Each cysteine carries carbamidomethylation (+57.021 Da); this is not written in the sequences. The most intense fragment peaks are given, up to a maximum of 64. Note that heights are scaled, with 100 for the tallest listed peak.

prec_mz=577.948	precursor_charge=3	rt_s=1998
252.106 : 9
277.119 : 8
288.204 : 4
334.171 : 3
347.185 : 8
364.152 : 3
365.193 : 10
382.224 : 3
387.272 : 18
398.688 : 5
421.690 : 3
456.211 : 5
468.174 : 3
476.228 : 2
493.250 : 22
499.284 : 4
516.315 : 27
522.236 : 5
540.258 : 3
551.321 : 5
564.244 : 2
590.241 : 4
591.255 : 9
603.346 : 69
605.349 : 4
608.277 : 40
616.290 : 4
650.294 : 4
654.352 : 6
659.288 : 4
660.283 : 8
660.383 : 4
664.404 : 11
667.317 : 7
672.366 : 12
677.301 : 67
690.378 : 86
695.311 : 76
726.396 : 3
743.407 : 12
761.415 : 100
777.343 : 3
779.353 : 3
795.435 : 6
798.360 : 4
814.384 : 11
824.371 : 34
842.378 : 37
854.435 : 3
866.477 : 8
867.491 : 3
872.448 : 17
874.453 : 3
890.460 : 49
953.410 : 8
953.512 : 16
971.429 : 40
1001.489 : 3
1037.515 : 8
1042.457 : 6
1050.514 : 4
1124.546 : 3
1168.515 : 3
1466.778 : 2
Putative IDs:
1. HNLQDSFEASSEVLR (99%)
PTMs: none
Backbone bonds with an ion: 13 of 14
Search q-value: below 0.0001
Observed mass: 1730.822 Da
Order not fixed by the main ion series: H1-N2
Fragment ions: 252.106: b2; 277.119: internal-FE; 288.204: y2; 347.185: b3-H2O; 364.152: internal-SFE; 365.193: b3; 387.272: y3; 421.690: b7++; 476.228: b4-NH3; 493.250: b4; 499.284: y4-NH3; 516.315: y4; 591.255: b5-NH3; 603.346: y5; 608.277: b5; 667.317: a6; 672.366: y6-H2O; 677.301: b6-H2O; 690.378: y6; 695.311: b6; 743.407: y7-H2O; 761.415: y7; 779.353: b14++; 814.384: a7; 824.371: b7-H2O; 842.378: b7; 872.448: y8-H2O; 890.460: y8; 953.410: b8-H2O; 971.429: b8; 1037.515: y9; 1042.457: b9; 1124.546: y10
Probably co-isolated: NSSAMLFVSAK [z=2] - 551.321: y5; 664.404: y6; 866.477: y8; 953.512: y9

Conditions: Sampled organism(s): Flavobacterium johnsoniae. Protease: trypsin. MS instrument: timsTOF Pro.